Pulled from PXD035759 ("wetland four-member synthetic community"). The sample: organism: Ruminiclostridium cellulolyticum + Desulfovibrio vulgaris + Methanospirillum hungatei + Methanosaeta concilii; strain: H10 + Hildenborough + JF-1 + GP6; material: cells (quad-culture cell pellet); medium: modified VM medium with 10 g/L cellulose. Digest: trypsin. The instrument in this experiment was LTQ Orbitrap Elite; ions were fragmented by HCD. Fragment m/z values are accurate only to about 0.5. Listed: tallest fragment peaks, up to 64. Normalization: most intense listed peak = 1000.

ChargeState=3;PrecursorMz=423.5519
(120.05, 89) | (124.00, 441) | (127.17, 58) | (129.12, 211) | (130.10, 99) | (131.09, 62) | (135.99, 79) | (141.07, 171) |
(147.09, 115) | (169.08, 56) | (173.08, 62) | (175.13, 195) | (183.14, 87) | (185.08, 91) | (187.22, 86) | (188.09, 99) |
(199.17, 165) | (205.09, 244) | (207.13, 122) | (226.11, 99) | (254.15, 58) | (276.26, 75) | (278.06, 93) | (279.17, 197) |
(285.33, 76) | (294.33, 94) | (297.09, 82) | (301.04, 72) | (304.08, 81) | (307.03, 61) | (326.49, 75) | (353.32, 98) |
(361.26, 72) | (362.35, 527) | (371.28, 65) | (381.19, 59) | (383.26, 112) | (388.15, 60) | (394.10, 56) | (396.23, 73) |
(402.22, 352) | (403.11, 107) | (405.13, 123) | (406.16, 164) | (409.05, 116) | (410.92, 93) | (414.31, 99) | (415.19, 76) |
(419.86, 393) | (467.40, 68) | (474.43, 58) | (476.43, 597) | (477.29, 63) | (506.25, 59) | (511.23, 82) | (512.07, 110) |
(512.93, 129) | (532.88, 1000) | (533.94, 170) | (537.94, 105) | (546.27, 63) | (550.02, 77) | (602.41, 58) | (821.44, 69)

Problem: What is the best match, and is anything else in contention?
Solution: GM[Oxidation]LIDATYGRR (confident, 99%)

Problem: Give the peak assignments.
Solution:
532.88 → y(9) 2+
476.43 → y(8) 2+
362.35 → y(6) 2+
419.86 → y(7) 2+
205.09 → b(2)
175.13 → y(1)
135.99 → Imm-Y
276.26 → y(4) 2+
371.28 → y(3)-NH3
546.27 → b(5)
388.15 → y(3)